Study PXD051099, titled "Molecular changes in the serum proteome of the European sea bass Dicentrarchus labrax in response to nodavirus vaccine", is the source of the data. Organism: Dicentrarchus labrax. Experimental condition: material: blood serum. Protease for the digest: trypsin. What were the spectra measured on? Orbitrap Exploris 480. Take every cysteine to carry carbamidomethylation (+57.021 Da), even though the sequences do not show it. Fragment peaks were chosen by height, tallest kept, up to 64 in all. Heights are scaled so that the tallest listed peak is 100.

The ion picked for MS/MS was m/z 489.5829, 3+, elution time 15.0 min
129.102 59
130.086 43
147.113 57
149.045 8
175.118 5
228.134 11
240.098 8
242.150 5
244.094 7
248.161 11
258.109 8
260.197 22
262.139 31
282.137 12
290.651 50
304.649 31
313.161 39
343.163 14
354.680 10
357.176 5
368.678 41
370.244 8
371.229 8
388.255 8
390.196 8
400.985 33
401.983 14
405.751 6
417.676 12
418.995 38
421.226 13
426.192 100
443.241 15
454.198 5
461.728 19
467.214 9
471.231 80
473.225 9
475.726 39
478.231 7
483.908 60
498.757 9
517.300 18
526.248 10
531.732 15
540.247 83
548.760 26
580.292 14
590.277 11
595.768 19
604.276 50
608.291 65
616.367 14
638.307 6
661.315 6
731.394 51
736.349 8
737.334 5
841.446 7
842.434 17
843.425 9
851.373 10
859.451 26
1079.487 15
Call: REGQHQDVEQLK
Posterior probability: 0.99
PTMs: none
Molecular formula: C60H99N21O22
Theoretical neutral mass: 1465.7274 Da
Precursor error: -0.3 ppm
Backbone bonds with an ion: 8 of 11
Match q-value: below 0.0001
Organism: Dicentrarchus labrax
Matched peaks:
147.113,y1
260.197,y2
388.255,y3
517.300,y4
616.367,y5
731.394,y6
859.451,y7
498.757,y8++
471.231,b4
608.291,b5
304.649,b5++
736.349,b6
368.678,b6++
851.373,b7
426.192,b7++
475.726,b8++
1079.487,b9
540.247,b9++
604.276,b10++
129.102,y1-H2O
130.086,y1-NH3
370.244,y3-H2O
371.229,y3-NH3
841.446,y7-H2O
842.434,y7-NH3
421.226,y7-H2O++
590.277,b5-H2O
417.676,b7-NH3++
467.214,b8-NH3++
531.732,b9-NH3++
595.768,b10-NH3++
580.292,a5
483.908,precursor-NH3+++
240.098,int(EQ-H2O)
242.150,int(QL)
244.094,int(QD)
258.109,int(EQ)
343.163,int(QDV)
357.176,int(VEQ)